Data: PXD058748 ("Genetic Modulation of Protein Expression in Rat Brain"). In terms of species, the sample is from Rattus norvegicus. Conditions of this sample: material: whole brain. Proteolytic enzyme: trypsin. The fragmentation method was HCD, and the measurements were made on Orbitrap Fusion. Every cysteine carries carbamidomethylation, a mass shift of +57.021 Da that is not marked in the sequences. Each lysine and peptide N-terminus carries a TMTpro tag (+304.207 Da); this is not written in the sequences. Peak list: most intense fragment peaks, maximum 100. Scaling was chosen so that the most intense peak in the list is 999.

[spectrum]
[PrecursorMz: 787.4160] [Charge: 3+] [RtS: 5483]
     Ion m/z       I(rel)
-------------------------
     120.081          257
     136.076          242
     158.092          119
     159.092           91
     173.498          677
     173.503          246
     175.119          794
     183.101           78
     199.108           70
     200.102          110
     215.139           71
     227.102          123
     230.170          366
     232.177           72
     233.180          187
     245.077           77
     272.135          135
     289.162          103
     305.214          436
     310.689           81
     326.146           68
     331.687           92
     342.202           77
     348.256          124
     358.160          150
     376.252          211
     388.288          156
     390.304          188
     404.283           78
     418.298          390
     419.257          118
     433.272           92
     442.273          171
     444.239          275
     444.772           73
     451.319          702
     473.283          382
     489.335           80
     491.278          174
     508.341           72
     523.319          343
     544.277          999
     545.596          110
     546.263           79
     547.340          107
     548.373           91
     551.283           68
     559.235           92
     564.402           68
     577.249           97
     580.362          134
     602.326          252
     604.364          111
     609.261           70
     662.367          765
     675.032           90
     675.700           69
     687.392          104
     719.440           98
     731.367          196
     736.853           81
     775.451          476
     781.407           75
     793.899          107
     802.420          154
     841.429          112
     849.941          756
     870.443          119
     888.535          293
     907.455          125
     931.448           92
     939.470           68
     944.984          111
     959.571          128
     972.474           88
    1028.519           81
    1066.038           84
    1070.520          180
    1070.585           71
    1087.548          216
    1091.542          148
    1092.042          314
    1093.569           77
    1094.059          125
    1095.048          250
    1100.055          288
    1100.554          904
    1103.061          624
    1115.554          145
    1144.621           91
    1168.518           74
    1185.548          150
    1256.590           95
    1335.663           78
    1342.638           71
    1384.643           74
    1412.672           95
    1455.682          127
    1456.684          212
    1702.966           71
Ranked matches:
* LEDLLAQADAEREELANR - firm, 99%
Molecular formula: C93[13C]7H167N27[15N]2O36
Error: -1.8 ppm
Matched intensity: 46%
Bonds covered: 13 of 17
Protein: Ciliary rootlet coiled-coil, rootletin family member 2 (Crocc2, A0A8I6ABS7)
Location: 102-119
Protein's organism: Rattus norvegicus
Observed mass: 2359.226 Da
Order not shown by the fragments: Q7-D9, A10-E11, L15-A16
Explained peaks:
  158.092 y1-NH3
  175.119 y1
  200.102 int AQ
  245.077 int ED
  272.135 y2-NH3
  289.162 y2
  305.214 cleaved tag
  342.202 int DLL
  358.160 int EDL
  390.304 a1
  418.298 b1
  444.239 y7 2+
  473.283 y4
  544.277 y9 2+
  547.340 b2
  602.326 y5
  662.367 b3
  731.367 y6
  736.853 y13 2+
  775.451 b4
  781.407 p-H2O 3+
  841.429 y15-NH3 2+
  849.941 y15 2+
  870.443 y7-NH3
  888.535 b5
  907.455 y16 2+
  959.571 b6
  1070.520 y9-NH3
  1087.548 y9
  1093.569 b17 2+
  1185.548 y10-NH3
  1256.590 y11-NH3
  1384.643 y12-NH3
  1455.682 y13-NH3
  1456.684 y13-NH3 13C